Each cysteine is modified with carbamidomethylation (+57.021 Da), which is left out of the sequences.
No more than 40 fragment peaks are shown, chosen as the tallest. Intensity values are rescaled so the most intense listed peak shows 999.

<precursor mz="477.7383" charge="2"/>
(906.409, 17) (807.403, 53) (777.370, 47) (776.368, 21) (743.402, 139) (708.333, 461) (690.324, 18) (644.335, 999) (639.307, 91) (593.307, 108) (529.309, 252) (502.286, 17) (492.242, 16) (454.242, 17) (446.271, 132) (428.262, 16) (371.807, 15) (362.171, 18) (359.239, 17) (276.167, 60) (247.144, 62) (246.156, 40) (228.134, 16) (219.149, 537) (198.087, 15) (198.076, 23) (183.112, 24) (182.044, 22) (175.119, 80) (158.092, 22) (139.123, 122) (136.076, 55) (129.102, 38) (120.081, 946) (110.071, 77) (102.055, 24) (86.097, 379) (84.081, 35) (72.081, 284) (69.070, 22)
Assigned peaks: 175.12 = y1 +R | 246.16 = y2 +A | 359.24 = y3 +I | 446.27 = y4 +S | 593.31 = y5 +M(ox) | 708.33 = y6 +D | 807.40 = y7 +V | 247.14 = b2 +FV | 362.17 = b3 +D | 158.09 = y1-NH3 | 428.26 = y4-H2O | 529.31 = y5-CH4SO | 644.34 = y6-CH4SO | 690.32 = y6-H2O | 743.40 = y7-CH4SO | 219.15 = a2 | 72.08 = immonium V | 86.10 = immonium L/I | 120.08 = immonium F
Best hit: FVDM(ox)SIAR
Confidence in the match: almost certain
Modifications: oxidation on M4
Theoretical neutral mass: 953.4641 Da
Precursor mass error: -2.1 ppm
Cleavages seen: 7 of 7
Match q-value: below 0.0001
Precursor neutral mass: 953.462 Da

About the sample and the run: The sample is from Schistosoma mansoni. Experimental condition: material: esophageal fragment of adult worm; time: adult, 45 days after mouse infection. Proteins were subjected to digestion with trypsin. Instrument of acquisition: Q Exactive HF.